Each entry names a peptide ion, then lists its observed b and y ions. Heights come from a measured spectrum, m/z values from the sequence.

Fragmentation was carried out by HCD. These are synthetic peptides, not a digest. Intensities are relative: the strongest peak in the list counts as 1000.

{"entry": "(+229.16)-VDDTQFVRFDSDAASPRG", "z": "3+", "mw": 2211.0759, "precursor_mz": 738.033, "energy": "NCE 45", "peaks": [[232.140, 50, "y(2)"], [329.193, 160, "y(3)"], [329.239, 180, "b(1)"], [416.225, 100, "y(4)"], [444.266, 270, "b(2)"], [558.299, 960, "y(6)"], [559.292, 1000, "b(3)"], [595.822, 60, "b(8)^2"], [660.340, 230, "b(4)"], [673.326, 60, "y(7)"], [726.870, 120, "b(10)^2"], [760.358, 390, "y(8)"], [770.386, 100, "b(11)^2"], [788.399, 460, "b(5)"], [827.403, 120, "y(15)^2"], [827.899, 580, "b(12)^2"], [875.385, 100, "y(9)"], [884.916, 80, "y(16)^2"], [935.467, 200, "b(6)"], [1022.454, 150, "y(10)"]]}

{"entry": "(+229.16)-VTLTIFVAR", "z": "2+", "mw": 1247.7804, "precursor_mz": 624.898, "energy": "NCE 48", "peaks": [[175.119, 1000, "y(1)"], [246.156, 130, "y(2)"], [329.239, 490, "b(1)"], [430.286, 500, "b(2)"], [543.370, 490, "b(3)"], [605.377, 40, "y(5)"], [644.418, 750, "b(4)"], [706.425, 40, "y(6)"], [757.502, 130, "b(5)"], [819.509, 40, "y(7)"], [904.570, 30, "b(6)"], [920.556, 40, "y(8)"]]}

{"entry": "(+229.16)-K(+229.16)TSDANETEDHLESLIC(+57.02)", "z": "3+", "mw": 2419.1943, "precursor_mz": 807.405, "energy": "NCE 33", "peaks": [[179.048, 451, "y(1)"], [292.133, 216, "y(2)"], [445.771, 353, "b(4)^2"], [481.290, 39, "b(5)^2"], [538.311, 78, "b(6)^2"], [587.428, 20, "b(1)"], [602.832, 177, "b(7)^2"], [653.356, 98, "b(8)^2"], [717.877, 137, "b(9)^2"], [775.391, 1000, "b(10)^2"], [843.920, 177, "b(11)^2"], [890.535, 39, "b(4)"], [900.462, 39, "b(12)^2"], [964.984, 59, "b(13)^2"], [1008.500, 39, "b(14)^2"], [1549.775, 20, "b(10)"]]}

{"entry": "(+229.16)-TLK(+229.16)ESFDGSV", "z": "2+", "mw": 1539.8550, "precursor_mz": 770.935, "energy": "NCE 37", "peaks": [[118.086, 20, "y(1)"], [205.118, 30, "y(2)"], [331.218, 120, "b(1)"], [444.302, 70, "b(2)"], [509.321, 150, "b(5)^2"], [582.855, 80, "b(6)^2"], [640.369, 1000, "b(7)^2"], [668.879, 150, "b(8)^2"], [712.395, 150, "b(9)^2"], [801.560, 20, "b(3)"], [930.602, 20, "b(4)"], [1017.634, 10, "b(5)"], [1097.568, 30, "y(8)"], [1210.652, 30, "y(9)"]]}

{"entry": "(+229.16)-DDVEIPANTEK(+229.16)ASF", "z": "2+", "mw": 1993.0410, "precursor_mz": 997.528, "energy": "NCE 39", "peaks": [[345.197, 220, "b(1)"], [460.224, 940, "b(2)"], [559.292, 300, "b(3)"], [681.413, 140, "y(4)"], [688.335, 1000, "b(4)"], [801.419, 230, "b(5)"], [810.456, 40, "y(5)"], [835.954, 30, "b(11)^2"], [871.472, 30, "b(12)^2"], [898.472, 20, "b(6)"], [911.504, 40, "y(6)"], [969.509, 10, "b(7)"], [1025.547, 30, "y(7)"], [1083.552, 10, "b(8)"], [1096.584, 20, "y(8)"], [1193.636, 150, "y(9)"], [1306.720, 10, "y(10)"]]}

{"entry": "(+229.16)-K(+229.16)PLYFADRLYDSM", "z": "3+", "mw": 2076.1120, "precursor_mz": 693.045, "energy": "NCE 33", "peaks": [[150.058, 122, "y(1)"], [237.090, 163, "y(2)"], [294.218, 1000, "b(1)^2"], [342.744, 61, "b(2)^2"], [399.286, 388, "b(3)^2"], [480.818, 428, "b(4)^2"], [554.352, 184, "b(5)^2"], [587.428, 367, "b(1)"], [589.871, 102, "b(6)^2"], [647.384, 306, "b(7)^2"], [745.853, 82, "y(12)^2"], [784.366, 225, "y(6)"], [921.022, 102, "b(11)^2"], [964.538, 102, "b(12)^2"], [970.430, 163, "y(8)"], [1117.498, 163, "y(9)"], [1280.562, 102, "y(10)"], [1490.698, 286, "y(12)"]]}

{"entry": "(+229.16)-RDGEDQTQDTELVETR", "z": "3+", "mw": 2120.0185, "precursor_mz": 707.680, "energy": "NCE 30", "peaks": [[175.119, 53, "y(1)"], [251.153, 105, "b(2)^2"], [276.167, 421, "y(2)"], [401.698, 1000, "b(5)^2"], [405.209, 53, "y(3)"], [465.728, 105, "b(6)^2"], [504.278, 53, "y(4)"], [516.251, 105, "b(7)^2"], [580.281, 158, "b(8)^2"], [617.362, 105, "y(5)"], [637.794, 421, "b(9)^2"], [688.318, 53, "b(10)^2"], [746.404, 53, "y(6)"], [752.839, 211, "b(11)^2"], [809.381, 158, "b(12)^2"], [847.452, 211, "y(7)"], [858.916, 105, "b(13)^2"], [923.437, 316, "b(14)^2"], [962.479, 105, "y(8)"], [1090.537, 53, "y(9)"], [1319.644, 158, "y(11)"]]}

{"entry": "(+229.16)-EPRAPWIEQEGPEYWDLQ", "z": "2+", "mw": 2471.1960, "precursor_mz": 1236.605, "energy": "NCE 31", "peaks": [[147.076, 80, "y(1)"], [260.160, 80, "y(2)"], [359.213, 330, "b(1)"], [375.187, 10, "y(3)"], [561.267, 50, "y(4)"], [612.367, 50, "b(3)"], [668.864, 30, "b(9)^2"], [683.404, 60, "b(4)"], [724.330, 20, "y(5)"], [733.385, 100, "b(10)^2"], [761.896, 80, "b(11)^2"], [810.423, 20, "b(12)^2"], [874.944, 390, "b(13)^2"], [950.425, 30, "y(7)"], [956.476, 320, "b(14)^2"], [966.536, 30, "b(6)"], [1007.447, 40, "y(8)"], [1049.515, 140, "b(15)^2"], [1057.503, 20, "y(17)^2"], [1079.620, 70, "b(7)"], [1107.029, 1000, "b(16)^2"], [1163.571, 230, "b(17)^2"], [1208.662, 100, "b(8)"], [1336.721, 50, "b(9)"], [1465.764, 100, "b(10)"], [1522.785, 50, "b(11)"], [1748.880, 20, "b(13)"], [1911.944, 10, "b(14)"]]}